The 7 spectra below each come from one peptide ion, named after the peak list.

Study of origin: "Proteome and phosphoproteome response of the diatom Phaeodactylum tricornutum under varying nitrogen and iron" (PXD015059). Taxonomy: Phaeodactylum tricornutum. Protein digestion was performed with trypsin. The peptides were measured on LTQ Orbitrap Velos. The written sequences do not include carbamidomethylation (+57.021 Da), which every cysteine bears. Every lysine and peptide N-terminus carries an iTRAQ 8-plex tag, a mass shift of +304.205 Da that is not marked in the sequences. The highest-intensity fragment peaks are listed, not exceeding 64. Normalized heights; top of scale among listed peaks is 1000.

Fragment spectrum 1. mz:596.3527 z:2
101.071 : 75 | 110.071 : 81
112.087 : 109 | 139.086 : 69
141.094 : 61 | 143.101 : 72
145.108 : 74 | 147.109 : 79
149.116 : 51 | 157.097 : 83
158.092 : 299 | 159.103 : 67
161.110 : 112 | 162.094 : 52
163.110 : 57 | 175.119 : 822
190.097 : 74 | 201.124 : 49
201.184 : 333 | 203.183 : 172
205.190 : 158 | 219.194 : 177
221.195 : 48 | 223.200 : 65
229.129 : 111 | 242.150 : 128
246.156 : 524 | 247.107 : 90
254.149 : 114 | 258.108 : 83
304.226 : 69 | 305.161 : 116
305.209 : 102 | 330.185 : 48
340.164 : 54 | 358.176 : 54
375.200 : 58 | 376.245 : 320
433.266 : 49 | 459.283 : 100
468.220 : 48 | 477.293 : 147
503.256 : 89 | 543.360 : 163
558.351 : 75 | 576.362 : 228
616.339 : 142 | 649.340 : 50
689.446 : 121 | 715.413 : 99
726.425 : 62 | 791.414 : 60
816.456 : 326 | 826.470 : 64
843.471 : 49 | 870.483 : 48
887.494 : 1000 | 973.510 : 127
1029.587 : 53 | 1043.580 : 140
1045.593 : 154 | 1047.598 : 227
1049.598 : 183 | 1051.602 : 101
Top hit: ATVLQEAR - very strong
Ion assignments: 175.12 = y1 +R; 246.16 = y2 +A; 375.20 = y3 +E; 503.26 = y4 +Q; 616.34 = y5 +L; 715.41 = y6 +V; 816.46 = y7 +T; 376.25 = b1 +A; 477.29 = b2 +T; 576.36 = b3 +V; 689.45 = b4 +L; 158.09 = y1-NH3; 229.13 = y2-NH3; 358.18 = y3-NH3; 459.28 = b2-H2O; 558.35 = b3-H2O; 101.07 = imm(Q); 112.09 = imm(R-NH3)

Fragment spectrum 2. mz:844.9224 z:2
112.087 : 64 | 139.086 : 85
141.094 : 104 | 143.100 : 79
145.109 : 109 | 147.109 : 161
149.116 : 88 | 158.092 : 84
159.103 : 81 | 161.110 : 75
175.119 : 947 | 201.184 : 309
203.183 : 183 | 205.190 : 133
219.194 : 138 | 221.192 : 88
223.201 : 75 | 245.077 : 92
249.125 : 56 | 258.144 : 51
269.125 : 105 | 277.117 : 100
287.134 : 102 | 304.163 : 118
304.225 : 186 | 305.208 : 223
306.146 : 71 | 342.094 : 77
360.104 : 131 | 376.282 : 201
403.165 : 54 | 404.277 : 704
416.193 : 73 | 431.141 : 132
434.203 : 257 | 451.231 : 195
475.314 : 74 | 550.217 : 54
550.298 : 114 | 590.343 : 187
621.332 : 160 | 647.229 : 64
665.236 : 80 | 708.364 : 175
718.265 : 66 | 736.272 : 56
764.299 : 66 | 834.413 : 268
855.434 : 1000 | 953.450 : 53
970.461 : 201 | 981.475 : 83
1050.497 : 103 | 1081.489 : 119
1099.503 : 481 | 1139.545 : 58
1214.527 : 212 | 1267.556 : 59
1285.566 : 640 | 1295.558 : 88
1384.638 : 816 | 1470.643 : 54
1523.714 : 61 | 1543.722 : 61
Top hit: VADEDFSAVFER - very strong
Ion assignments: 175.12 = y1 +R; 304.16 = y2 +E; 451.23 = y3 +F; 550.30 = y4 +V; 621.33 = y5 +A; 708.36 = y6 +S; 855.43 = y7 +F; 970.46 = y8 +D; 1099.50 = y9 +E; 1214.53 = y10 +D; 1285.57 = y11 +A; 404.28 = b1 +V; 475.31 = b2 +A; 590.34 = b3 +D; 834.41 = b5 +ED; 981.48 = b6 +F; 1139.55 = b8 +SA; 158.09 = y1-NH3; 287.13 = y2-NH3; 434.20 = y3-NH3; 1081.49 = y9-H2O; 1267.56 = y11-H2O; 1050.50 = b7-H2O; 376.28 = a1; 245.08 = internal DE; 249.13 = internal FE-CO; 258.14 = internal SAV; 277.12 = internal FE; 306.15 = internal FSA; 342.09 = internal DED-H2O; 360.10 = internal DED; 431.14 = internal ADED; 112.09 = imm(R-NH3)

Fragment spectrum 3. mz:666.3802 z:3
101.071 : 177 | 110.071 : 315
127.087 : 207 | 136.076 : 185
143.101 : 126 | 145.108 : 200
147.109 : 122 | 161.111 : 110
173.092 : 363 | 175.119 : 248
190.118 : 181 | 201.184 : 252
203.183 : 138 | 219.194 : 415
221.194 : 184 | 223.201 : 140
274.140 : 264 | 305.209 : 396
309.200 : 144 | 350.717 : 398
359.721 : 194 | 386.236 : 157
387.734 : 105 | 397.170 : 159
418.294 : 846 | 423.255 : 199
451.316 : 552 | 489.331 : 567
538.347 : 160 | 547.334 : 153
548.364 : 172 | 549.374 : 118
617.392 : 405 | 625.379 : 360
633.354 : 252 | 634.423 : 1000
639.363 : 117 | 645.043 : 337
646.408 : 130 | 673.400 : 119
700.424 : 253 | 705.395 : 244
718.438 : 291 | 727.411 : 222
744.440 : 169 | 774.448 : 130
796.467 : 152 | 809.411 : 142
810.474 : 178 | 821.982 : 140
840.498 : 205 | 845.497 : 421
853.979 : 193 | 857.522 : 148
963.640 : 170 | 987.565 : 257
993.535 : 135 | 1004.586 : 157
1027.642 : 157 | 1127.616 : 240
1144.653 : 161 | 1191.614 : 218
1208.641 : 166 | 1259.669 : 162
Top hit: LEVQAIADDISSK - very strong
Ion assignments: 451.32 = y1 +K; 538.35 = y2 +S; 625.38 = y3 +S; 418.29 = b1 +L; 547.33 = b2 +E; 646.41 = b3 +V; 845.50 = b5 +QA; 1144.65 = b8 +IAD; 1259.67 = b9 +D; 1127.62 = b8-NH3; 101.07 = imm(Q); 305.21 = tag ion

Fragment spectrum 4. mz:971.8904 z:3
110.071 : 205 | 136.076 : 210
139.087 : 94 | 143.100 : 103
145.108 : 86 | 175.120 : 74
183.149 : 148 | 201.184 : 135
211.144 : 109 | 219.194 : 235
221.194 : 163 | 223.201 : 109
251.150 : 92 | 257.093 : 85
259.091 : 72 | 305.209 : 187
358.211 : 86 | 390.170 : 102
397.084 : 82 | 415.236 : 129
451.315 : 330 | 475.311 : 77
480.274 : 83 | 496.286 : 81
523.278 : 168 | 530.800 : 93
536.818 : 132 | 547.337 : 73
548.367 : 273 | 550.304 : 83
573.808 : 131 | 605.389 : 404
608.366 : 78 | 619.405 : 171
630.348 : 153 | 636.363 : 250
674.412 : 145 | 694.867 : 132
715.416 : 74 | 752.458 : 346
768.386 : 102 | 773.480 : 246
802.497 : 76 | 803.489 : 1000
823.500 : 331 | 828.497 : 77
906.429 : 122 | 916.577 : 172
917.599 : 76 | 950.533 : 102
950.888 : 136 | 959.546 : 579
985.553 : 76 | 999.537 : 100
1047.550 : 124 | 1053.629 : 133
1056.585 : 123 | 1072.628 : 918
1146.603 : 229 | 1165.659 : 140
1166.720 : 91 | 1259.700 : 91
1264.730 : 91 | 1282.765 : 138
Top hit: GLQAVGEIPLFGYVNDIAFGPK - strong
Ion assignments: 451.32 = y1 +K; 548.37 = y2 +P; 605.39 = y3 +G; 752.46 = y4 +F; 823.50 = y5 +A; 1165.66 = y8 +NDI; 1264.73 = y9 +V; 475.31 = b2 +GL; 674.41 = b4 +QA; 773.48 = b5 +V; 959.55 = b7 +GE; 1072.63 = b8 +I; 1282.77 = b10 +PL; 358.21 = internal PLF; 415.24 = internal PLFG; 136.08 = imm(Y); 305.21 = tag ion

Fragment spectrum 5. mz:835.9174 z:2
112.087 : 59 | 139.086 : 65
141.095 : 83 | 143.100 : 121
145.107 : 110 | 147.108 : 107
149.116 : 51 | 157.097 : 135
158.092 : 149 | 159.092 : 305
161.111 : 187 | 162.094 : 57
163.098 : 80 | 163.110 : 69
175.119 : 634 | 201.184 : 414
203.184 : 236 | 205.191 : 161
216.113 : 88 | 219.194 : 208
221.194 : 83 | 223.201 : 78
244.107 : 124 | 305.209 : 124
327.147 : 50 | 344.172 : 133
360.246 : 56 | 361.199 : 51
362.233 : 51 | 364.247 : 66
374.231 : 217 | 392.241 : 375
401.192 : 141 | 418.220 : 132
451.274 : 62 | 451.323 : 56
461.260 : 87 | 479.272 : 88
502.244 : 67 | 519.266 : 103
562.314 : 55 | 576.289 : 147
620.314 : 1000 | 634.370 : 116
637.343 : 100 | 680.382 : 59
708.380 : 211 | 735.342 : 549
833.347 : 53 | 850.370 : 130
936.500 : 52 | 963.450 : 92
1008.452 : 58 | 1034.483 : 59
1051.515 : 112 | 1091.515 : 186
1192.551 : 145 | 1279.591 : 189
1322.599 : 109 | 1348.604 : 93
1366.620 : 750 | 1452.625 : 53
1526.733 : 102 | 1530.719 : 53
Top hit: SSTGALDDTTGWR - very strong
Ion assignments: 175.12 = y1 +R; 361.20 = y2 +W; 418.22 = y3 +G; 519.27 = y4 +T; 620.31 = y5 +T; 735.34 = y6 +D; 850.37 = y7 +D; 963.45 = y8 +L; 1034.48 = y9 +A; 1091.52 = y10 +G; 1192.55 = y11 +T; 1279.59 = y12 +S; 392.24 = b1 +S; 479.27 = b2 +S; 637.34 = b4 +TG; 708.38 = b5 +A; 936.50 = b7 +LD; 1051.52 = b8 +D; 158.09 = y1-NH3; 344.17 = y2-NH3; 401.19 = y3-NH3; 502.24 = y4-NH3; 833.35 = y7-NH3; 461.26 = b2-H2O; 562.31 = b3-H2O; 364.25 = a1; 451.27 = a2; 680.38 = a5; 216.11 = internal GW-CO; 244.11 = internal GW; 112.09 = imm(R-NH3); 159.09 = imm(W)

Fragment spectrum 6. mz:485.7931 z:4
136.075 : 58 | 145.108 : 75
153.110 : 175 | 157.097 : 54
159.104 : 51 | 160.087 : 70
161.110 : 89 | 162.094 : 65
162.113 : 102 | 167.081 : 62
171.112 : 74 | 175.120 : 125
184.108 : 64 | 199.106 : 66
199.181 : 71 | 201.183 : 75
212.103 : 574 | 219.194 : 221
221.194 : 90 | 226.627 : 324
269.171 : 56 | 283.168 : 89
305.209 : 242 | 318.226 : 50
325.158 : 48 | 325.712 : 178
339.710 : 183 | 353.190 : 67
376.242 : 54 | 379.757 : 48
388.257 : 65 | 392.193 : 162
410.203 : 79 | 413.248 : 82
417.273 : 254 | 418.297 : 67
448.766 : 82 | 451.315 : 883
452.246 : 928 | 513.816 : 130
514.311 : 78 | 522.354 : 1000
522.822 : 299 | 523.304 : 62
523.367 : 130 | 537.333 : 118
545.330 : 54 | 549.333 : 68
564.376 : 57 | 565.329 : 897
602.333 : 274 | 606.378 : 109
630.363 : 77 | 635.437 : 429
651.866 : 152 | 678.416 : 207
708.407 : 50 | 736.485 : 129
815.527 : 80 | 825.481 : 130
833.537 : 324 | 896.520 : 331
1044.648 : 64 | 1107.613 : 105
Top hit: M[Oxidation]IIFAPNPTIAK - very strong
Ion assignments: 451.32 = y1 +K; 522.35 = y2 +A; 635.44 = y3 +I; 318.23 = y3++; 736.49 = y4 +T; 833.54 = y5 +P; 417.27 = y5++; 522.82 = y7++ +PN; 452.25 = b1 +M[Oxidation]; 565.33 = b2 +I; 678.42 = b3 +I; 825.48 = b4 +F; 896.52 = b5 +A; 1107.61 = b7 +PN; 815.53 = y5-H2O; 513.82 = y7-H2O++; 514.31 = y7-NH3++; 549.33 = y8-H2O++; 537.33 = a2; 171.11 = internal PT-CO; 184.11 = internal PN-CO; 199.11 = internal PT; 212.10 = internal PN; 410.20 = internal PNPT; 305.21 = tag ion

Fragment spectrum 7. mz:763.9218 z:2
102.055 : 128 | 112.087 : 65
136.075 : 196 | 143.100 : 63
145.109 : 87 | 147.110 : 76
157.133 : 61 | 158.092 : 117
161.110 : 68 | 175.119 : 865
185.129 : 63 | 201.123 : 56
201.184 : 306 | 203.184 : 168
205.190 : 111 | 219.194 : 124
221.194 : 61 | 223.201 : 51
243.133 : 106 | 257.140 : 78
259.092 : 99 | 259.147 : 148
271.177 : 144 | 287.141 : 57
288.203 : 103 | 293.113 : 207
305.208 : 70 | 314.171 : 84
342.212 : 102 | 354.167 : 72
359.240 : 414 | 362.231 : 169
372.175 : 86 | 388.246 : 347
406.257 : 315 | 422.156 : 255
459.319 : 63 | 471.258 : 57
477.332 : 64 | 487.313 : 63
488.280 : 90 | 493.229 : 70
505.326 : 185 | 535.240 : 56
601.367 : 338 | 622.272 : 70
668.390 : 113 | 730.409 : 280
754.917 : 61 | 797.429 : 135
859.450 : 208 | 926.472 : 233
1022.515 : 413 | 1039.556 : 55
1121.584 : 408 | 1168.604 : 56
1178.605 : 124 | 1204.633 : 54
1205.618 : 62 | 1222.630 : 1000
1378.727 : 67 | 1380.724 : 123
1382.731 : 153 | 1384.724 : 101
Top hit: TVYEELEALR - very strong
Ion assignments: 175.12 = y1 +R; 288.20 = y2 +L; 359.24 = y3 +A; 488.28 = y4 +E; 601.37 = y5 +L; 730.41 = y6 +E; 859.45 = y7 +E; 1022.52 = y8 +Y; 1121.58 = y9 +V; 406.26 = b1 +T; 505.33 = b2 +V; 668.39 = b3 +Y; 797.43 = b4 +E; 926.47 = b5 +E; 1039.56 = b6 +L; 1168.60 = b7 +E; 158.09 = y1-NH3; 271.18 = y2-NH3; 342.21 = y3-NH3; 471.26 = y4-NH3; 487.31 = b2-H2O; 477.33 = a2; 754.92 = p-H2O++; 157.13 = internal AL-CO; 185.13 = internal AL; 243.13 = internal EL; 259.09 = internal EE; 293.11 = internal YE; 314.17 = internal LEA; 354.17 = internal EEL-H2O; 372.18 = internal EEL; 422.16 = internal YEE; 535.24 = internal YEEL; 102.06 = imm(E); 112.09 = imm(R-NH3); 136.08 = imm(Y)